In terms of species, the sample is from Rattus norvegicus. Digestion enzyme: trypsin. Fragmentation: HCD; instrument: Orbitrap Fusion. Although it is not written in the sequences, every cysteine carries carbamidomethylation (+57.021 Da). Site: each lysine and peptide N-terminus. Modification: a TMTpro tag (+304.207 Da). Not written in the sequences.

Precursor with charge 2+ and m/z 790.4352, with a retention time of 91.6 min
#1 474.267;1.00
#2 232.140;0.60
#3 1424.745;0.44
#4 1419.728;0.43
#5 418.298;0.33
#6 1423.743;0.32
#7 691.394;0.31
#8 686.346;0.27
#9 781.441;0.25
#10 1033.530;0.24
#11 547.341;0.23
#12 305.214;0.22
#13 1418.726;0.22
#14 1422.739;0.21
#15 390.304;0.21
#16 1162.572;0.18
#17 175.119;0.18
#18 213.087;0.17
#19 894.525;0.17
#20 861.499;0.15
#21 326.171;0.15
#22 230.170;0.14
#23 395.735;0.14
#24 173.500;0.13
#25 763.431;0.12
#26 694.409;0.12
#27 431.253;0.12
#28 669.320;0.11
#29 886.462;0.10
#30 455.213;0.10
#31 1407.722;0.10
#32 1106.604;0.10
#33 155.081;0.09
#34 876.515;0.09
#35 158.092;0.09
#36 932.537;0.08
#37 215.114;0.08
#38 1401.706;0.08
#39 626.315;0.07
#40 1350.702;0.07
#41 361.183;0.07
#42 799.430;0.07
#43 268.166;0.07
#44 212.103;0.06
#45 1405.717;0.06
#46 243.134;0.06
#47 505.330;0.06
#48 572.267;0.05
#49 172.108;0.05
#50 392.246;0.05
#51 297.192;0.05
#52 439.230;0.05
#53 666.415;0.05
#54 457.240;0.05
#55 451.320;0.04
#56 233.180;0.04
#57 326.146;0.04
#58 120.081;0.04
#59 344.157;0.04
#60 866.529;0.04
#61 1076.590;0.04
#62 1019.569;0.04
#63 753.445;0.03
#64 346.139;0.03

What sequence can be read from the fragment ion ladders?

The precursor, m/z 790.4352 with charge state 2+, has neutral mass 1578.856 Da.

y series | from C-terminus | start H2O + H+ (19.018):
y1 175.119: +156.101 = R
y2 232.140: +57.021 = G
y3 361.183: +129.043 = E
y4 474.267: +113.084 = L/I
y6 686.346: +212.079 = a gap that fits D + P (order open)
y7 799.430: +113.084 = L/I
y8 886.462: +87.032 = S
y9 1033.530: +147.068 = F
y10 1162.572: +129.042 = E
Remaining mass between the last y ion and MH+: 417.29 = L/I with the terminal +304.21

Reading the b ions from the N-terminus, with a proton (1.007) as the start:
b1 418.298: +417.291 = L/I with the terminal +304.21
b2 547.341: +129.043 = E
b3 694.409: +147.068 = F
b4 781.441: +87.032 = S
b5 894.525: +113.084 = L/I
b7 1106.604: +212.079 = a gap that fits D + P (order open)

So far the sequence reads LEFSL{212.079}LEGR, with masses in place of the unread parts. Mass does not tell L from I, so L stands for either.

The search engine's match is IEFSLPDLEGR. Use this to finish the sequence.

212.079: PD, 212.080 by calculation
Whole peptide: calculated 1578.858 Da, measured 1578.856.

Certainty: 99%
Assignments: 175.119 is y1, 232.140 is y2, 361.183 is y3, 474.267 is y4, 686.346 is y6, 799.430 is y7, 886.462 is y8, 1033.530 is y9, 1162.572 is y10, 418.298 is b1, 547.341 is b2, 694.409 is b3, 781.441 is b4, 894.525 is b5, 1106.604 is b7, 158.092 is y1-NH3, 215.114 is y2-NH3, 344.157 is y3-NH3, 457.240 is y4-NH3, 572.267 is y5-NH3, 669.320 is y6-NH3, 763.431 is b4-H2O, 876.515 is b5-H2O, 390.304 is a1, 666.415 is a3, 753.445 is a4, 866.529 is a5, 213.087 is PD internal, 243.134 is LE internal, 326.171 is LPD internal, 455.213 is PDLE internal, 120.081 is Imm-F, 305.214 is tag ion